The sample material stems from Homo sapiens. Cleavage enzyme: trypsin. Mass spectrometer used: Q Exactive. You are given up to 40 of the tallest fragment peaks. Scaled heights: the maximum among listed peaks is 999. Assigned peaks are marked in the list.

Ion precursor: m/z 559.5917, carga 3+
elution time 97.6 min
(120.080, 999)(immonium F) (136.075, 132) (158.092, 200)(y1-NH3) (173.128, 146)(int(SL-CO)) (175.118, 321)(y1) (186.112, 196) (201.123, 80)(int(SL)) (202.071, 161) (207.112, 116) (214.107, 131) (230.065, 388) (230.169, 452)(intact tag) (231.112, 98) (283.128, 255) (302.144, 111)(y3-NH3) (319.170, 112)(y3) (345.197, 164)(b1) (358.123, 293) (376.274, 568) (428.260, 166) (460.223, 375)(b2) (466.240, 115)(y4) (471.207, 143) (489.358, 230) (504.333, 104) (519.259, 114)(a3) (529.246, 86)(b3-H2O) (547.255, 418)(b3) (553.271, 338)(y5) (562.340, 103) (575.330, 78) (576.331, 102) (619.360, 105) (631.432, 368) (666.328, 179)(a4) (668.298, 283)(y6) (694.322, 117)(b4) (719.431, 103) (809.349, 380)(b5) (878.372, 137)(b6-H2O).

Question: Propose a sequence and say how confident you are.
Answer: {"[TMT6plex]-DDSFDSLDSFGSR": "very strong, 99%"}

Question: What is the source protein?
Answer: LIM and calponin homology domains-containing protein 1 (LIMCH1, Q9UPQ0), residues 199 to 211.

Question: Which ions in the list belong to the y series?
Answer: y1, y3, y4, y5 and y6.